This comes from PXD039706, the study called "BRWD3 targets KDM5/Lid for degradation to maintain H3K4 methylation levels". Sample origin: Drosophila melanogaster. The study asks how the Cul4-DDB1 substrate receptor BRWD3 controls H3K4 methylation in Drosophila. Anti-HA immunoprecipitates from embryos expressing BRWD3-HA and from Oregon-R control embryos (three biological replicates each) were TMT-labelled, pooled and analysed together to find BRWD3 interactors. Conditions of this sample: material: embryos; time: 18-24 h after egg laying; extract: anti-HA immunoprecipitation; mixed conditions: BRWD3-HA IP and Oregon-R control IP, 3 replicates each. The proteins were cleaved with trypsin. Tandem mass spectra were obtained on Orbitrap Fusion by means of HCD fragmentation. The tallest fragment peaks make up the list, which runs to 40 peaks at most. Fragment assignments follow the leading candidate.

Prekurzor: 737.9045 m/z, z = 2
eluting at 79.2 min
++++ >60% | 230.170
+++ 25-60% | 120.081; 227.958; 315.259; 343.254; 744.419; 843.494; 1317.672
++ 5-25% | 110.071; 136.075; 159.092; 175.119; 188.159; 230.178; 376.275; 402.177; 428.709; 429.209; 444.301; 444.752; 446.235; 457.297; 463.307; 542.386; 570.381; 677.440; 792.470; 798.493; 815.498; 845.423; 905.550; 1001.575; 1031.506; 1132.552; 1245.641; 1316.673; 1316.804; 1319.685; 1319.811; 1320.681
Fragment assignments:
* 159.092 = imm W
* 175.119 = y1
* 230.170 = whole tag
* 315.259 = a1
* 343.254 = b1
* 402.177 = int. TWN
* 429.209 = y4-NH3
* 444.301 = b2
* 446.235 = y4
* 744.419 = b4
* 815.498 = a5
* 843.494 = b5
* 845.423 = y7
* 1031.506 = y8
* 1132.552 = y9
Possible identities:
#1 [TMT6plex]-LTWNVWPSSR [99%]
Chemical formula: C66[13C]4H104N17[15N]O17
Calculated monoisotopic mass: 1473.7931 Da
Cleavages seen: 7 of 9
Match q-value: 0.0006
From protein: Protein transport protein SEC23 (Sec23, A0A0B4K5Z8)
Residues: 19-28